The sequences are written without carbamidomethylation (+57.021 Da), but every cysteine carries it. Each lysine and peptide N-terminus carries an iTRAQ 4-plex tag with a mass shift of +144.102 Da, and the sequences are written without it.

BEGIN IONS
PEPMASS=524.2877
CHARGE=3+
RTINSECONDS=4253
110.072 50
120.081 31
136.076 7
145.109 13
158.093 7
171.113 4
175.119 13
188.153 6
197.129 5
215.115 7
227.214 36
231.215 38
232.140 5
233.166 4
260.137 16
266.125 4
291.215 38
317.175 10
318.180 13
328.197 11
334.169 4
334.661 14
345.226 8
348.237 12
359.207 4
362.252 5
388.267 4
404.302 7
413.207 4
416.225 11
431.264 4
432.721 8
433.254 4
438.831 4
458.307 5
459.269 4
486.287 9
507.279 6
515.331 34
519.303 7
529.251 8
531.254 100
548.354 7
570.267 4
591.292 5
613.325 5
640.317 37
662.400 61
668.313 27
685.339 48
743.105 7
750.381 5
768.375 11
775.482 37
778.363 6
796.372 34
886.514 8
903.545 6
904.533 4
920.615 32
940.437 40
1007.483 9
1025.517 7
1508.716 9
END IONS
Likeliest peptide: DVGDHQLFGILGR (confidence 99%)
Modified residues: only the fixed ones | Share of listed intensity explained: 59% | Bond coverage: 12 of 12 | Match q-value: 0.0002 | Order not fixed by the main ion series: none
Peak labels:
175.119 y1
232.140 y2
345.226 y3
458.307 y4
515.331 y5
662.400 y6
775.482 y7
903.545 y8
260.137 b1
359.207 b2
416.225 b3
531.254 b4
668.313 b5
334.661 b5^2
796.372 b6
158.093 y1-17
215.115 y2-17
328.197 y3-17
886.514 y8-17
778.363 b6-18
640.317 a5
768.375 a6
171.113 int(GI)
266.125 int(HQ)
318.180 int(LFG)
431.264 int(LFGI)
110.072 imm(H)
120.081 imm(F)
145.109 intact tag

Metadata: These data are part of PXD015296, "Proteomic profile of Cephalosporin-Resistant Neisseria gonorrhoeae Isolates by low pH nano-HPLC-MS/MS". The sample material stems from Neisseria gonorrhoeae. Sample conditions: material: cells; medium: GC agar; time: 20 h growth; extract: whole-cell lysate, tryptic peptides; itraq channels: reference strain ATCC 49226 (114) and three cephalosporin-resistant clinical isolates (115, 116, 117). The sample was digested using trypsin. The mass spectrometer used for acquisition was Q Exactive.